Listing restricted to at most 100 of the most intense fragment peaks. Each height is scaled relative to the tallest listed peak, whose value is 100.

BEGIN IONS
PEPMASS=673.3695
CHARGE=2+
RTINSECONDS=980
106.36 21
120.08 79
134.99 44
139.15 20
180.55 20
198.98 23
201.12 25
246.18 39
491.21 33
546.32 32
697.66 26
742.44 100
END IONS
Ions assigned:
ion	m/z
F immonium	120.08
y2+	246.18
b4+	491.21
y5+	546.32
y7+	742.44
Call: FDLDLPVGKDVK
Certainty: 85%
Modifications: none; Precursor error: -3.3 ppm; Bond coverage: 4 of 11; Specificity: one end was not made by the enzyme

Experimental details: Peptides translated from model mRNAs (M2/M3 with CU(U/C) or UC(U/C) codons) in an E. coli reconstituted cell-free translation system were analysed by LC-MS to assess amino acid misincorporation under a Ser/Leu-swapped genetic code. Sample conditions: organism: none (cell-free translation system, Escherichia coli components); material: cell-free translation products (peptides). enzyme=trypsin. Instrument: Q Exactive, HCD.